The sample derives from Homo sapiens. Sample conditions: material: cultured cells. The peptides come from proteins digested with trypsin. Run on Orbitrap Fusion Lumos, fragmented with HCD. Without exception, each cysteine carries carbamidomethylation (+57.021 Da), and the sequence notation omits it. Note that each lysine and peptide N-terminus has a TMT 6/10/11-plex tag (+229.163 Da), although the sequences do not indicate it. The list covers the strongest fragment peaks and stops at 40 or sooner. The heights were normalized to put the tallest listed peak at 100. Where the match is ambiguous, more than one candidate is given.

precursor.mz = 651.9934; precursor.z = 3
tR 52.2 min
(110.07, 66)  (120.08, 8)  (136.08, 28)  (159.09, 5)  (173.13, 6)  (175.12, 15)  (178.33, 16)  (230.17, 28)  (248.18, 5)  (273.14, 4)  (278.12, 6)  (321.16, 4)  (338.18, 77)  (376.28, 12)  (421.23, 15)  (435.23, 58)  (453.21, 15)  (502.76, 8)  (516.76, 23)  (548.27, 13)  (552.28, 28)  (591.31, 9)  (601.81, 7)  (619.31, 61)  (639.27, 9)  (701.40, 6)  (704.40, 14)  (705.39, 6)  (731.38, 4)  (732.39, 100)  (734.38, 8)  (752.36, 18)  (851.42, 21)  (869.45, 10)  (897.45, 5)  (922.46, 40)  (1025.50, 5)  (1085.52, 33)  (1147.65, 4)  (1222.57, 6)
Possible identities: {"GCTALHYAVLADDYR": "99%"}
Modified residues: only the fixed ones
Calculated mass: 1952.9617 Da
Bond coverage: 11 of 14
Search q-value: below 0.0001
Protein match: Mitochondrial disaggregase (CLPB, Q9H078)
Location: 266-280
Species: Homo sapiens
Precursor neutral mass: 1952.958 Da
Peak assignments:
immonium H: 110.07
immonium Y: 136.08
y1: 175.12
intact tag: 230.17
y2-NH3: 321.16
y2: 338.18
b6^2+: 435.23
y3: 453.21
b7^2+: 516.76
b3: 548.27
b8^2+: 552.28
a4: 591.31
b9^2+: 601.81
b4: 619.31
y5: 639.27
a5: 704.40
b5: 732.39
y6: 752.36
y7: 851.42
b6: 869.45
y8: 922.46
y9: 1085.52
y10: 1222.57